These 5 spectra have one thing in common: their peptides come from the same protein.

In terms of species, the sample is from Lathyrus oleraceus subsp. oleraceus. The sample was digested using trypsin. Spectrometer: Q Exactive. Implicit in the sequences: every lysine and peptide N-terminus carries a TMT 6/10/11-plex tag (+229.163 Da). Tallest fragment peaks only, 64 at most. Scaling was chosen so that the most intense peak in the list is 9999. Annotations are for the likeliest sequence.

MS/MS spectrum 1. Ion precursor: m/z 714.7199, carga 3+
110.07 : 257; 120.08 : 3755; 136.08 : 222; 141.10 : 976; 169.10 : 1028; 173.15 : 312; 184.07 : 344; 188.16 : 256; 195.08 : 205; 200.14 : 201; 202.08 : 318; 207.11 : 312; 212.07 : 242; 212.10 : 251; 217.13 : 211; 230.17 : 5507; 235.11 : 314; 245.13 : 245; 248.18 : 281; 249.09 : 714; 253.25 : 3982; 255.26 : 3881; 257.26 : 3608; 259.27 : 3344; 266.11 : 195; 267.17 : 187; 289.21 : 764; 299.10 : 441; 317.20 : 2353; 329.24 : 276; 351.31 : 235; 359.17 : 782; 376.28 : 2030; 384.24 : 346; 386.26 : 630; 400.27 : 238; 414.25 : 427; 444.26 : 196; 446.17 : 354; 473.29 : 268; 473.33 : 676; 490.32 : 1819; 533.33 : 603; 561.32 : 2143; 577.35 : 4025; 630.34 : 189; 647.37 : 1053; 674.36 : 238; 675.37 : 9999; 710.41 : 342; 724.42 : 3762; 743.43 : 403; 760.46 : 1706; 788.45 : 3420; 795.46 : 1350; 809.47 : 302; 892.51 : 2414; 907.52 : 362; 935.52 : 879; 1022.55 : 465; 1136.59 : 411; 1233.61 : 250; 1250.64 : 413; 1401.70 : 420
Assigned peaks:
* 376.28 = y1 +K
* 490.32 = y2 +N
* 577.35 = y3 +S
* 724.42 = y4 +F
* 795.46 = y5 +A
* 892.51 = y6 +P
* 317.20 = b1 +S
* 414.25 = b2 +P
* 561.32 = b3 +F
* 675.37 = b4 +N
* 788.45 = b5 +I
* 935.52 = b6 +F
* 1022.55 = b7 +S
* 1136.59 = b8 +N
* 1250.64 = b9 +N
* 473.29 = y2-17
* 1233.61 = b9-17
* 1401.70 = b11-17
* 289.21 = a1
* 386.26 = a2
* 533.33 = a3
* 647.37 = a4
* 760.46 = a5
* 907.52 = a6
* 141.10 = int. PA-28
* 169.10 = int. PA
* 184.07 = int. SN-18
* 202.08 = int. SN
* 207.11 = int. FS-28
* 212.10 = int. NP
* 217.13 = int. PF-28
* 235.11 = int. FS
* 245.13 = int. PF
* 359.17 = int. PFN
* 120.08 = imm. F
* 230.17 = intact tag
Assignment: SPFNIFSNNPAFSNK (0.99)

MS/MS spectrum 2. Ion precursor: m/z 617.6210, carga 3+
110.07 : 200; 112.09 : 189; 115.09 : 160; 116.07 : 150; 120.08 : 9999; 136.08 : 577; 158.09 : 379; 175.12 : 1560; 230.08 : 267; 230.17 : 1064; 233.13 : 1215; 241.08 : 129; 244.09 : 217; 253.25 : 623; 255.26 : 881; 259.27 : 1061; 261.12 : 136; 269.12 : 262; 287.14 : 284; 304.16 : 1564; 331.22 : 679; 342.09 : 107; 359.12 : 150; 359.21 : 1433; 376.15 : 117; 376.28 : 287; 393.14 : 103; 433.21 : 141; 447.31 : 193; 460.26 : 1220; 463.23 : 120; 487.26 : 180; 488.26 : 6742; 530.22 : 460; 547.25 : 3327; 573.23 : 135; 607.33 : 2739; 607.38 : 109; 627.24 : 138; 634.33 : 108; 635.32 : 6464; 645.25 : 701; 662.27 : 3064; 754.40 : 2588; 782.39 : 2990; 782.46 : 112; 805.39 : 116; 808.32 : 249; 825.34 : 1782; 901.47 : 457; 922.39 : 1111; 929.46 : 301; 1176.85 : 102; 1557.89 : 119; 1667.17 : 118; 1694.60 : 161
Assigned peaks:
* 175.12 = y1 +R
* 304.16 = y2 +E
* 433.21 = y3 +E
* 547.25 = y4 +N
* 662.27 = y5 +D
* 825.34 = y6 +Y
* 922.39 = y7 +P
* 359.21 = b1 +E
* 488.26 = b2 +E
* 635.32 = b3 +F
* 782.39 = b4 +F
* 929.46 = b5 +F
* 158.09 = y1-17
* 287.14 = y2-17
* 530.22 = y4-17
* 645.25 = y5-17
* 808.32 = y6-17
* 331.22 = a1
* 460.26 = a2
* 607.33 = a3
* 754.40 = a4
* 901.47 = a5
* 230.08 = int. DN
* 233.13 = int. PY-28
* 244.09 = int. NE
* 261.12 = int. PY
* 359.12 = int. DNE
* 376.15 = int. PYD
* 393.14 = int. YDN
* 112.09 = imm. R-17
* 120.08 = imm. F
* 136.08 = imm. Y
* 230.17 = intact tag
Assignment: EEFFFPYDNEER (0.99)

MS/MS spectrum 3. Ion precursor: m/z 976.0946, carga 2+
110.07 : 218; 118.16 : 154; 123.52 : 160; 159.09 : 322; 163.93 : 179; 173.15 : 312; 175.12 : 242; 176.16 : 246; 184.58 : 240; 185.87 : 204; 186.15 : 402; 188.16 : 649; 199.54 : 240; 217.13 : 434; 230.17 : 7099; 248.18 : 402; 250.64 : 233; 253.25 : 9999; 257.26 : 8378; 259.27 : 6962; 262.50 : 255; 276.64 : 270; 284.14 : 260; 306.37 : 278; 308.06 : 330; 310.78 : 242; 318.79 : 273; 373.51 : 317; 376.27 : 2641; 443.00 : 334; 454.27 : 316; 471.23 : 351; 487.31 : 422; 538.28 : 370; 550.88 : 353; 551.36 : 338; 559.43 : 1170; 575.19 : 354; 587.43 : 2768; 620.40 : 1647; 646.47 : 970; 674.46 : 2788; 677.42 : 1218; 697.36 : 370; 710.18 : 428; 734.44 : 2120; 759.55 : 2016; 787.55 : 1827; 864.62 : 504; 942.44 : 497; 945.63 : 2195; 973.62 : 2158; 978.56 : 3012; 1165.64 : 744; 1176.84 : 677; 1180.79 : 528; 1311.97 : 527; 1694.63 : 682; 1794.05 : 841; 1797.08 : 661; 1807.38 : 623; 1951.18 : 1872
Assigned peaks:
* 376.27 = y1 +K
* 620.40 = y3 +PF
* 677.42 = y4 +G
* 734.44 = y5 +G
* 978.56 = y7 +PF
* 587.43 = b1 +K
* 674.46 = b2 +S
* 787.55 = b3 +L
* 973.62 = b4 +W
* 559.43 = a1
* 646.47 = a2
* 759.55 = a3
* 945.63 = a4
* 1951.18 = parent
* 159.09 = imm. W
* 230.17 = intact tag
Assignment: KSLWPFGGPFK (0.99)

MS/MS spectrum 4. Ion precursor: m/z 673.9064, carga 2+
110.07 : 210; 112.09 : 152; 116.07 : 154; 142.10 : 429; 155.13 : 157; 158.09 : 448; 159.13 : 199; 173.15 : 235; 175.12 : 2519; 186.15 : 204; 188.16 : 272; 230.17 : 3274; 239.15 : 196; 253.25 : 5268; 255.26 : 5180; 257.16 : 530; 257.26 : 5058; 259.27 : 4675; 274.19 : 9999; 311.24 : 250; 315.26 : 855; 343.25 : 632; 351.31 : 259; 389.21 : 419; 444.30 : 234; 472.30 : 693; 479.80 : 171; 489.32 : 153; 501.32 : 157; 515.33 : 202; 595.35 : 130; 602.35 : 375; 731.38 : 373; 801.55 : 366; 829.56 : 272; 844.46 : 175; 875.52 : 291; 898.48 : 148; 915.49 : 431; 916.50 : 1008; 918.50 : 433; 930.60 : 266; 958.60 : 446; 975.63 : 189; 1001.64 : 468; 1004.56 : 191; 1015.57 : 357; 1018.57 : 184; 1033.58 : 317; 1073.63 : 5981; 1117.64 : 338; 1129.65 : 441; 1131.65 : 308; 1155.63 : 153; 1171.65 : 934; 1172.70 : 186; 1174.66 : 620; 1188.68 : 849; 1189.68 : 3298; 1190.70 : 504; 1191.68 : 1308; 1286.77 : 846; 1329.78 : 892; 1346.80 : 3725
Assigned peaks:
* 175.12 = y1 +R
* 274.19 = y2 +V
* 389.21 = y3 +D
* 875.52 = y5 +KE
* 1004.56 = y6 +E
* 343.25 = b1 +I
* 472.30 = b2 +E
* 829.56 = b3 +K
* 958.60 = b4 +E
* 479.80 = b4(2+)
* 1073.63 = b5 +D
* 1172.70 = b6 +V
* 158.09 = y1-17
* 257.16 = y2-17
* 315.26 = a1
* 444.30 = a2
* 801.55 = a3
* 930.60 = a4
* 1346.80 = parent
* 731.38 = int. EKED
* 112.09 = imm. R-17
* 230.17 = intact tag
Assignment: IEKEDVR (0.99)

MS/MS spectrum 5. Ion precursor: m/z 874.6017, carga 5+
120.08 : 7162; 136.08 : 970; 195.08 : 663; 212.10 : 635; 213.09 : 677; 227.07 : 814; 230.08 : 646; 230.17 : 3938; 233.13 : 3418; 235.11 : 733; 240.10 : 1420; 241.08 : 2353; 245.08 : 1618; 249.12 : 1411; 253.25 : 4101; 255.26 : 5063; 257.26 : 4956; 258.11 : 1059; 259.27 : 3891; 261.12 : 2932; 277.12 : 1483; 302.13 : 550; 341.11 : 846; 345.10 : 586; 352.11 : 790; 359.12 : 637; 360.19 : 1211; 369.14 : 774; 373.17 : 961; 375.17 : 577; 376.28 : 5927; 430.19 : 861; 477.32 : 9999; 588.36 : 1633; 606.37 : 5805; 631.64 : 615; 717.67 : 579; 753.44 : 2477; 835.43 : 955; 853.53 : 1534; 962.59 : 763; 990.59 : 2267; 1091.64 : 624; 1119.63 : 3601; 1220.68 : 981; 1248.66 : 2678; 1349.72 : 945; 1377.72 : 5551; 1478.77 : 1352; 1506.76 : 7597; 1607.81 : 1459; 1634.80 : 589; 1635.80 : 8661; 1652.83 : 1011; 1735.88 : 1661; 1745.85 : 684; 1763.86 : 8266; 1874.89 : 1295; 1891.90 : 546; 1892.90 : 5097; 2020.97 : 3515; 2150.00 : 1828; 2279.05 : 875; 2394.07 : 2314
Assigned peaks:
* 376.28 = y1 +K
* 477.32 = y2 +T
* 606.37 = y3 +E
* 753.44 = y4 +F
* 853.53 = b3 +HKE
* 990.59 = b4 +H
* 1119.63 = b5 +E
* 1248.66 = b6 +E
* 1377.72 = b7 +E
* 1506.76 = b8 +E
* 1635.80 = b9 +E
* 1763.86 = b10 +Q
* 1892.90 = b11 +E
* 631.64 = b11(3+)
* 2020.97 = b12 +Q
* 2150.00 = b13 +E
* 2279.05 = b14 +E
* 2394.07 = b15 +D
* 588.36 = y3-18
* 1745.85 = b10-18
* 1874.89 = b11-18
* 962.59 = a4
* 1091.64 = a5
* 1220.68 = a6
* 1349.72 = a7
* 1478.77 = a8
* 1607.81 = a9
* 212.10 = int. NP
* 227.07 = int. ED-18
* 230.08 = int. DN
* 233.13 = int. PY-28
* 240.10 = int. EQ-18
* 245.08 = int. ED
* 249.12 = int. FE-28
* 258.11 = int. EQ
* 261.12 = int. PY
* 277.12 = int. FE
* 341.11 = int. DEN-18
* 345.10 = int. DND
* 359.12 = int. DEN
* 360.19 = int. PYV
* 375.17 = int. NPY
* 120.08 = imm. F
* 136.08 = imm. Y
* 230.17 = intact tag
Assignment: HKEHEEEEEQEQEEDENPYVFEDNDFETK (0.99)

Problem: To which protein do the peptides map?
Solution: p54 protein (p54, O49927, Pisum sativum).

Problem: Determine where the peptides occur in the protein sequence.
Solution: HKEHEEEEEQEQEEDENPYVFEDNDFETK (73-101), IEKEDVR (266-272), KSLWPFGGPFK (278-288), SPFNIFSNNPAFSNK (289-303), EEFFFPYDNEER (463-474).

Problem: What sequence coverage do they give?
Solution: 74 of the 483 residues, or 15%.